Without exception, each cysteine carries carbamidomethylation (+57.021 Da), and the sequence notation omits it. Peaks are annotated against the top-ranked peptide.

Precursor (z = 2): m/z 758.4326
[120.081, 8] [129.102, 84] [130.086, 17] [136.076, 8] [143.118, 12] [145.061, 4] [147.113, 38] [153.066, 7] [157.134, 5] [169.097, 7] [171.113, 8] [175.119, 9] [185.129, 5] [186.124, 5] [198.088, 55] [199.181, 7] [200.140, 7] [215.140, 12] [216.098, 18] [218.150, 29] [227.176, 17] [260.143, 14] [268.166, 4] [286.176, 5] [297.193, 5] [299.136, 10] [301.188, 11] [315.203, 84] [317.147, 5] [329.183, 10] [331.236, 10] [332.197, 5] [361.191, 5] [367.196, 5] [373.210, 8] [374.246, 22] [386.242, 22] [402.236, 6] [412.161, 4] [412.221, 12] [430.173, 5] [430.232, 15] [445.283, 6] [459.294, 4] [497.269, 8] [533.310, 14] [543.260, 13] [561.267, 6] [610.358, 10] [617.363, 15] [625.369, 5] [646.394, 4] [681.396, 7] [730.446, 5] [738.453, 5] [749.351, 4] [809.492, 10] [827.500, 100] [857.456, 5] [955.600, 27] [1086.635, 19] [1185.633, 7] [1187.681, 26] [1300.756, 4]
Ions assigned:
- 827.500: y_8
- 129.102: y_1-H2O
- 198.088: b_3-H2O
- 147.113: y_1
- 218.150: y_2
- 955.600: y_9
- 1187.681: y_11
- 1086.635: y_10
- 216.098: b_3
- 130.086: y_1-NH3
- 617.363: y_6
- 430.232: b_5
- 260.143: int. MK
- 543.260: b_6-H2O
- 215.140: int. LT
- 412.221: b_5-H2O
- 143.118: int. IG-CO
- 301.188: a_4
- 329.183: b_4
- 331.236: y_3
- 610.358: int. PIGTQL
- 809.492: y_8-H2O
- 373.210: int. SALT
- 497.269: int. PIGTQ
- 171.113: int. IG
- 1185.633: b_12
- 200.140: y_2-H2O
- 402.236: a_5
- 561.267: b_6
- 185.129: int. AL
- 157.134: int. AL-CO
- 286.176: int. ALT
- 361.191: int. TMK
- 730.446: y_7
- 268.166: int. PIG
- 459.294: y_4
- 145.061: b_2
- 1300.756: y_12
Peptide matches:
- GSALTMKPIGTQLAK (99%)
Modifications: none | Formula: C66H118N18O20S | Monoisotopic mass: 1514.8490 Da | Mass error: +1.1 ppm | Cleavages seen: 12 of 14 | Observed mass: 1514.851 Da | Residues whose order the peaks leave open: G1-S2, G10-T11

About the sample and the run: Peptides were generated by digestion with trypsin. The mass spectrometer used was Q Exactive HF, with HCD as the fragmentation method.